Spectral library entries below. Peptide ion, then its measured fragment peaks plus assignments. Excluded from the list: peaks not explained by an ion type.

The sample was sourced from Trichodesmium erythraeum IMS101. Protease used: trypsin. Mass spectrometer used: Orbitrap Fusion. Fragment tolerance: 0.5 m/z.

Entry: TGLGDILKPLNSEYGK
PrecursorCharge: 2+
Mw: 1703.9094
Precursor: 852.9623
mz: [136.08,204.17,272.17,367.17,426.21,444.26,557.32,583.32,670.31,907.42]
intensity: [898,416,499,392,548,595,486,546,441,999]
assignment: ["immonium Y","y2","b3","y3","b5-H2O","b5","b6","y5","b7","y8"]
Estimated confidence: 0.99

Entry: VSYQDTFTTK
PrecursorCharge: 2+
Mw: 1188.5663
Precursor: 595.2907
mz: [136.18,147.16,159.12,187.20,248.21,332.20,349.20,496.29,575.31,597.34,598.32,694.37,712.32,713.32,822.41,823.39,840.40,1003.47,1004.45,1072.47,1090.50,1091.49]
intensity: [999,228,345,574,354,119,389,238,181,465,161,131,911,298,127,653,569,443,152,108,480,236]
assignment: ["immonium Y","y1","a2","b2","y2","b3-H2O or y3-NH3","y3","y4","b5-H2O","y5","y5 isotope","b6 or y6-H2O","y6","y6 isotope","y7-H2O","b7-H2O or y7-NH3","y7","y8","y8 isotope","y9-H2O","y9","y9 isotope"]
Estimated confidence: 0.99